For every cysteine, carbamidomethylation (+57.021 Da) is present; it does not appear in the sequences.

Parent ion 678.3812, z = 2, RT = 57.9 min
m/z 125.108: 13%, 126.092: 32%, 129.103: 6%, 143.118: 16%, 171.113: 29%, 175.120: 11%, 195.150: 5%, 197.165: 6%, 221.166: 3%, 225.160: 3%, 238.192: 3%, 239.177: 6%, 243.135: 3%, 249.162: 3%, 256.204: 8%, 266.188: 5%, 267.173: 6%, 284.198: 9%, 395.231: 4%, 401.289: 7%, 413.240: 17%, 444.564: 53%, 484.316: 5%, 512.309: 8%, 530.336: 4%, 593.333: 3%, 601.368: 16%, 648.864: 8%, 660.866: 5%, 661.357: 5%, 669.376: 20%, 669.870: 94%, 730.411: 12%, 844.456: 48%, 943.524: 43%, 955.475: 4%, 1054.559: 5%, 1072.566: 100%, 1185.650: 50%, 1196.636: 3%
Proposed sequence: (ac)-KLEVNEAELLR (confidence 99%)
Mods: acetylation on the N-terminus
Calculated mass: 1354.7456 Da
Bonds covered: 9 of 10
Protein match: Caveolae-associated protein 1 (CAVIN1, Q6NZI2)
Residues: 137-147
Protein's organism: Homo sapiens
Neutral mass: 1354.748 Da
Peak assignments:
175.120 y(1)
401.289 y(3)
530.336 y(4)
601.368 y(5)
730.411 y(6)
844.456 y(7)
943.524 y(8)
1072.566 y(9)
1185.650 y(10)
593.333 y(10)++
171.113 b(1)
284.198 b(2)
413.240 b(3)
512.309 b(4)
955.475 b(8)
1054.559 y(9)-H2O
266.188 b(2)-H2O
267.173 b(2)-NH3
395.231 b(3)-H2O
143.118 a(1)
256.204 a(2)
484.316 a(4)
669.376 prec-H2O++
669.870 prec-NH3++
243.135 int LE

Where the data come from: Source species: Homo sapiens. Digested with trypsin. MS/MS fragmentation: HCD.